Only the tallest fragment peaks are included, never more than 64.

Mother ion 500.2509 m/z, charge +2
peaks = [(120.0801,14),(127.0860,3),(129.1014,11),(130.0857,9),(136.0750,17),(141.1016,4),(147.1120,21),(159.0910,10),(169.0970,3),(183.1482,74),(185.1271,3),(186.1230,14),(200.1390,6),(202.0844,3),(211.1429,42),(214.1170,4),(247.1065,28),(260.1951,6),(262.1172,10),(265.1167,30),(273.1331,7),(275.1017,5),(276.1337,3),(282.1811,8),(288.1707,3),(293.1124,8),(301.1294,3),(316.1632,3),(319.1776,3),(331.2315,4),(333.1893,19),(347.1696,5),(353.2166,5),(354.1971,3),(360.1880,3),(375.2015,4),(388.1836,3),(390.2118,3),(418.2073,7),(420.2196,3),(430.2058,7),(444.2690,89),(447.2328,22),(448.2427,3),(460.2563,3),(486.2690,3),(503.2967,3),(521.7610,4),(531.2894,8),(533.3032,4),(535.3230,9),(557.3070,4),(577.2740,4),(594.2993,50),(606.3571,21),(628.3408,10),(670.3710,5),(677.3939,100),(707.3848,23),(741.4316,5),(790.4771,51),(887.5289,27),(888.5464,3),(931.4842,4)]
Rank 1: EYIFNWK (prob. 99%)
Mods: none
Monoisotopic mass: 998.4862 Da
Precursor error: +1.1 ppm
Bond coverage: 5 of 6
Protein match: Rab3 GTPase-activating protein catalytic subunit (rbg-1, Q93538)
Location: 867-873
Neutral mass: 998.487 Da
Peak annotations:
ion	m/z
imm F	120.0801
y1-H2O	129.1014
y1-NH3	130.0857
imm Y	136.0750
y1	147.1120
imm W	159.0910
a2	265.1167
b2-H2O	275.1017
b2	293.1124
y2-NH3	316.1632
y2	333.1893
y5++	354.1971
IFN internal	375.2015
b3-H2O	388.1836
y3-NH3	430.2058
y3	447.2328
y4-NH3	577.2740
y4	594.2993
y5	707.3848

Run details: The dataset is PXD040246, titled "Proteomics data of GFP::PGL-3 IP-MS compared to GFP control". In terms of species, the sample is from Caenorhabditis elegans. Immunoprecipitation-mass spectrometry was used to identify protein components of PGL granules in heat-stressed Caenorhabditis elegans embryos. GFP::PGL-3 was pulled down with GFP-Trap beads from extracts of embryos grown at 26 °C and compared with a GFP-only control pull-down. Sample details: material: embryos; treatment: heat stress (26 °C); extract: GFP-Trap immunoprecipitation. The protease used was trypsin. Instrument used: Orbitrap Exploris 480. Fragmentation used: HCD.